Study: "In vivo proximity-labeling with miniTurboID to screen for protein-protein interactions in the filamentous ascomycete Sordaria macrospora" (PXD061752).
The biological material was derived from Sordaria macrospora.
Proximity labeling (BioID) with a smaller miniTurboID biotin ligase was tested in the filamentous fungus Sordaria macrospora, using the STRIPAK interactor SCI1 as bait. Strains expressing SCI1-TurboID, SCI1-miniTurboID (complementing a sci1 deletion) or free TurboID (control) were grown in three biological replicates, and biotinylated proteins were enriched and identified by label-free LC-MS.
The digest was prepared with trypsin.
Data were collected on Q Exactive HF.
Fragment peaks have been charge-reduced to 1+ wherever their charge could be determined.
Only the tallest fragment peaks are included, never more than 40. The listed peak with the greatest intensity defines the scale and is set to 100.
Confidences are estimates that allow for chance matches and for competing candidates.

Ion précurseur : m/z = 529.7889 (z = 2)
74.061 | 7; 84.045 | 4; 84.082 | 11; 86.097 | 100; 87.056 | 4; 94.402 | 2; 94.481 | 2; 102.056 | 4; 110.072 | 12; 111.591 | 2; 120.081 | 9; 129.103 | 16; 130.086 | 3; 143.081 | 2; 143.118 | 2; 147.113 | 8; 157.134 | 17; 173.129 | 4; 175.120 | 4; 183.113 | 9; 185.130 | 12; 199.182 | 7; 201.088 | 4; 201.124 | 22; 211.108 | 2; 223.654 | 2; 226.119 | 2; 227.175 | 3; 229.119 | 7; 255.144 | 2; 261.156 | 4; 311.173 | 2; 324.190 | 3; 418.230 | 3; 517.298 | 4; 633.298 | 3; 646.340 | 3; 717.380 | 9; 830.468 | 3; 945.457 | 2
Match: EVLAEVGS[+27.9949]VK [strong]
Elemental formula: C46H79N11O17
Explained intensity: 73%
Protein match: Small ribosomal subunit protein uS7 domain-containing protein (SMACR_08178, A0A8S8ZMV6)
Location: 20-29
Stretches of unproven order: E1-V2, G7-V9
Assigned peaks: 84.05 = imm E-H2O, 84.08 = imm K-NH3, 86.10 = imm L/I, 102.06 = a1+, 129.10 = y1-H2O+, 130.09 = y1-NH3+, 147.11 = y1+, 157.13 = internal LA-CO, 185.13 = internal LA, 201.09 = internal AE, 201.12 = a2+, 211.11 = b2-H2O+, 229.12 = b2+, 324.19 = b3-H2O+, 418.23 = y4+, 517.30 = y5+, 646.34 = y6+, 717.38 = y7+, 830.47 = y8+